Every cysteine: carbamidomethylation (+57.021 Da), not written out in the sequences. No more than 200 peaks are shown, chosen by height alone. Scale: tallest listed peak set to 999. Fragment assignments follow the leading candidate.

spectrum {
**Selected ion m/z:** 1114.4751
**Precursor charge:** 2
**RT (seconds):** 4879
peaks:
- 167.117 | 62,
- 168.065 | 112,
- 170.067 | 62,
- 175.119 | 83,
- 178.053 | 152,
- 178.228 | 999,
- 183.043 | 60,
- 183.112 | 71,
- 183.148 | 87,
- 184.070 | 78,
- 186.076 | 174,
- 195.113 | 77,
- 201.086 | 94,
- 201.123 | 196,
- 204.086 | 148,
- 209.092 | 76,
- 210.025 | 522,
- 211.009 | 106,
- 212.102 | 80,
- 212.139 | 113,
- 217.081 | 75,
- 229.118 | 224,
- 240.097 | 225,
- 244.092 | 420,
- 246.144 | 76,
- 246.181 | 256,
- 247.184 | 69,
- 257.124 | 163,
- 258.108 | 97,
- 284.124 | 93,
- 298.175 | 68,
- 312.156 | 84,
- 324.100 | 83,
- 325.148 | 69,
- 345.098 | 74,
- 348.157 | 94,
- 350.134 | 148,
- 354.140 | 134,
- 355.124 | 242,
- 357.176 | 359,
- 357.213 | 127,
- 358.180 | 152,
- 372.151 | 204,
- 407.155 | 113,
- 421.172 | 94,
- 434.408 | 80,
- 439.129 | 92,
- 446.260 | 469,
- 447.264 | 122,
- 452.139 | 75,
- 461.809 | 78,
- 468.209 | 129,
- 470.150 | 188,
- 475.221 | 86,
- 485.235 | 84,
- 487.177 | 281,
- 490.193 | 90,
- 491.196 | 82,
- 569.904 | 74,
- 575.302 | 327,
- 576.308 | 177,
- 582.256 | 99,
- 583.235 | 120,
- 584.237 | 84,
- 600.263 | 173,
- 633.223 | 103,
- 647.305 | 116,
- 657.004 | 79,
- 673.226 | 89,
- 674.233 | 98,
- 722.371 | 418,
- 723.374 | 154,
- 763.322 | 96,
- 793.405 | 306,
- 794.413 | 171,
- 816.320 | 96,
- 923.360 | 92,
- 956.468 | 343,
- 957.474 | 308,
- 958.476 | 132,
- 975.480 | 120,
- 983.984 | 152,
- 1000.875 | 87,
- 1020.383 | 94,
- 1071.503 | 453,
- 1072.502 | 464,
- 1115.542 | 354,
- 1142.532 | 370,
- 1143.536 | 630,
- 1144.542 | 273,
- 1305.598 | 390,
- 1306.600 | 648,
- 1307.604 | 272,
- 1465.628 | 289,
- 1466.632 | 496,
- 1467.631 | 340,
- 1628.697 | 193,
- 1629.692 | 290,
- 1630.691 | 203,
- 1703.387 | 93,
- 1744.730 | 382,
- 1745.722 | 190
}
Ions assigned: 246.181 y2, 446.260 y4, 575.302 y5, 722.371 y6, 793.405 y7, 956.468 y8, 1071.503 y9, 1142.532 y10, 1305.598 y11, 1465.628 y12, 1628.697 y13, 229.118 b2, 357.176 b3, 485.235 b4, 600.263 b5, 763.322 b6, 923.360 b7, 357.213 y3-H2O, 468.209 b4-NH3, 582.256 b5-H2O, 583.235 b5-NH3, 201.123 a2, 348.157 internal AFE, 350.134 internal YAD, 372.151 internal DQQ, 407.155 internal QDY, 421.172 internal ADYA, 439.129 internal DYC, 487.177 internal DQQD, 247.184 y2 M+1, 358.180 b3 M+1, 447.264 y4 M+1, 576.308 y5 M+1, 584.237 b5-NH3 M+1, 723.374 y6 M+1, 794.413 y7 M+1, 957.474 y8 M+1, 958.476 y8 M+2, 1072.502 y9 M+1, 1466.632 y12 M+1, 1467.631 y12 M+2, 1629.692 y13 M+1, 1630.691 y13 M+2
Ranked matches: {"IDQQDYCYADYAFEAEVK": "99%"}
PTMs: only the fixed ones; Calculated monoisotopic mass: 2226.9416 Da; Explained intensity: 50%; Bond coverage: 14 of 17; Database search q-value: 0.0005; Neutral mass: 2226.936 Da

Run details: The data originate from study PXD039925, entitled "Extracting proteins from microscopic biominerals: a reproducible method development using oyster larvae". This one is from Magallana hongkongensis. Method development for extracting proteins from microscopic biominerals, using the larval shells of the Hong Kong oyster. Shell proteins were extracted and analysed by bottom-up proteomics to establish a reproducible workflow. Conditions of this sample: material: larval shell; time: larva. Proteolytic enzyme: trypsin. Instrument: Orbitrap Fusion Lumos (fragmentation by HCD).